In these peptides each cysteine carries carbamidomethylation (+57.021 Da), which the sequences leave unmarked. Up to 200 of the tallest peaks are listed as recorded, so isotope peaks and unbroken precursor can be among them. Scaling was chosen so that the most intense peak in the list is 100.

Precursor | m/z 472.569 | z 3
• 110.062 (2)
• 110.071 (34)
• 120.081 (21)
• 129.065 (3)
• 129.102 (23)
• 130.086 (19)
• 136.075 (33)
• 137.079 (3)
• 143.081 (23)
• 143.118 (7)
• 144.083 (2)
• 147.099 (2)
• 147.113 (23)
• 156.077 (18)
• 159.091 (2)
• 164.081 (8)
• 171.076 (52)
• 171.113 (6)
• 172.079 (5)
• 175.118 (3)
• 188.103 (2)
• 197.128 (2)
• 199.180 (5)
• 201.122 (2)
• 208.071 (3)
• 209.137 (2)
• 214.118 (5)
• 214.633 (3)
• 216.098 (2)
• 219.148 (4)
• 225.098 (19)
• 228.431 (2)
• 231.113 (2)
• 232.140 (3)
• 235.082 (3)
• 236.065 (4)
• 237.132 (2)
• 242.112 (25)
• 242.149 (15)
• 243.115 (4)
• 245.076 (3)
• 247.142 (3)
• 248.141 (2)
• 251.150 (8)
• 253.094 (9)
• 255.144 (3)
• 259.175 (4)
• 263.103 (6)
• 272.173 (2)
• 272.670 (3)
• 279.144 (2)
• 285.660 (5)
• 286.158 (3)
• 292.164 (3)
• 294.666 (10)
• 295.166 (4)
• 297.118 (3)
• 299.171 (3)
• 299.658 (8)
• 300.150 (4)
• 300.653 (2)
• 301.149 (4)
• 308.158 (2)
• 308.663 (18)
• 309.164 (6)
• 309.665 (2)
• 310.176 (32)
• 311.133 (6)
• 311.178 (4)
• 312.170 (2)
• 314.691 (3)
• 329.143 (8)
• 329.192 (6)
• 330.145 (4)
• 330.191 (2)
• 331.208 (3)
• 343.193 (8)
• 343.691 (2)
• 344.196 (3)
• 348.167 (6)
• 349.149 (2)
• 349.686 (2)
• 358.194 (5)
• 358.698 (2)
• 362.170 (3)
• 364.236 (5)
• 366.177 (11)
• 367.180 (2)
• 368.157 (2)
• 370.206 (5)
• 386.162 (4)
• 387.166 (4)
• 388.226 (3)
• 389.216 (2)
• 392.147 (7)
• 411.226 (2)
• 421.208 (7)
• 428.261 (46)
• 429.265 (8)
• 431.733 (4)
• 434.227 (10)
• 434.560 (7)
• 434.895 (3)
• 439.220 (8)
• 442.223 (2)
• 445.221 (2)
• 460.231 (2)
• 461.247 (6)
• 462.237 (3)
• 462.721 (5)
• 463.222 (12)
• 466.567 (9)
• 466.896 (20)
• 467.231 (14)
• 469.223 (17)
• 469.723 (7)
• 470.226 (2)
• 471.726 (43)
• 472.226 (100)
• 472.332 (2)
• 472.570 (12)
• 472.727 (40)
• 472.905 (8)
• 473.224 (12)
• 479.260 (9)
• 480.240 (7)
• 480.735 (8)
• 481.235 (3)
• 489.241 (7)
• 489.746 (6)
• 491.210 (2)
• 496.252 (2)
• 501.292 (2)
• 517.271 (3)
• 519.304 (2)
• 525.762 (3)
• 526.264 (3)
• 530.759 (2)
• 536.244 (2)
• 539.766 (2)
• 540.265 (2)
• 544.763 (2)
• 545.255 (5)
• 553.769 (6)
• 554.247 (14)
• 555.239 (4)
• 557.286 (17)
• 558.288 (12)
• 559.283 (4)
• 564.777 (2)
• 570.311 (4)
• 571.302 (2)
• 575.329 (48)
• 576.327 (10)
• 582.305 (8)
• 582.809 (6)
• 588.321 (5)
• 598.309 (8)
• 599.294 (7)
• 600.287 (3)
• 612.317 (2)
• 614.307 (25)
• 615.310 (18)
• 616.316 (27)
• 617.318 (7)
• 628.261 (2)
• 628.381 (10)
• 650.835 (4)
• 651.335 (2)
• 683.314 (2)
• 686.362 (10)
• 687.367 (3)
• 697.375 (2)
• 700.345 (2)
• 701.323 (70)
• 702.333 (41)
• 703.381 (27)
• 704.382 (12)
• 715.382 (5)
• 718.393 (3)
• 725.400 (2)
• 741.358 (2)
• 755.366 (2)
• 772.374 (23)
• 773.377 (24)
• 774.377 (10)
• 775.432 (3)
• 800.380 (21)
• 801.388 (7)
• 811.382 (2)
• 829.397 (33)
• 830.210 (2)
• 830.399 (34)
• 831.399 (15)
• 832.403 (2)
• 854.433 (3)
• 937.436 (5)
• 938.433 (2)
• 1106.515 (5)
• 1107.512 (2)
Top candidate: N[+0.9840]HLLHVFDEYK
Certainty: high, 99%
Mods: deamidation on N1
Elemental formula: C66H94N16O19
Monoisotopic mass: 1414.6881 Da
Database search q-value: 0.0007
Precursor neutral mass: 1414.685 Da
Residues the ladder does not order: none
Fragment annotation: 110.07: immonium H | 120.08: immonium F | 129.10: y1-H2O | 130.09: y1-NH3 | 136.08: immonium Y | 137.08: immonium Y iso1 | 147.11: y1 | 209.14: internal HV-CO | 219.15: internal VF-CO | 225.10: a2 | 235.08: b2-H2O | 236.07: b2-NH3 | 237.13: internal HV | 245.08: internal DE | 247.14: internal VF | 251.15: internal HL | 253.09: b2 | 263.10: internal FD | 292.16: y2-H2O | 299.66: b5-H2O^2 | 300.15: b5-NH3^2 | 300.65: b5-NH3^2 iso1 | 308.66: b5^2 | 309.16: b5^2 iso1 | 309.67: b5^2 iso2 | 310.18: y2 | 311.18: y2 iso1 | 348.17: b3-H2O | 349.15: b3-NH3 | 349.69: b6-NH3^2 | 358.19: b6^2 | 358.70: b6^2 iso1 | 362.17: internal VFD | 364.24: internal HLL | 366.18: b3 | 367.18: b3 iso1 | 392.15: internal FDE | 421.21: y3-H2O | 431.73: b7^2 | 434.23: y10^3 | 434.56: y10^3 iso1 | 434.90: y10^3 iso2 | 439.22: y3 | 461.25: b4-H2O | 462.24: b4-NH3 | 466.57: precursor-H2O^3 | 466.90: precursor-NH3^3 | 467.23: precursor-NH3^3 iso1 | 469.22: y7^2 | 469.72: y7^2 iso1 | 470.23: y7^2 iso2 | 472.57: precursor^3 | 472.91: precursor^3 iso1 | 479.26: b4 | 480.24: b8-H2O^2 | 480.74: b8-NH3^2 | 481.24: b8-NH3^2 iso1 | 489.24: b8^2 | 489.75: b8^2 iso1 | 491.21: internal VFDE | 501.29: internal HLLH | 525.76: y8^2 | 526.26: y8^2 iso1 | 536.24: y4-H2O | 544.76: b9-H2O^2 | 545.26: b9-NH3^2 | 553.77: b9^2 | 554.25: y4 | 582.31: y9^2 | 582.81: y9^2 iso1 | 588.32: a5 | 598.31: b5-H2O | 599.29: b5-NH3 | 616.32: b5 | 617.32: b5 iso1 | 650.84: y10^2 | 651.34: y10^2 iso1 | 683.31: y5-H2O | 697.38: b6-H2O | 701.32: y5 | 715.38: b6 | 800.38: y6 | 801.39: y6 iso1 | 937.44: y7 | 938.43: y7 iso1 | 1106.52: b9 | 1107.51: b9 iso1

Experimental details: Biological source: Rattus norvegicus. Conditions of this sample: material: decellularized polycaprolactone fiber reinforced biotube. Proteolysis was carried out with trypsin. Mass spectrometer Orbitrap Fusion, fragmentation HCD.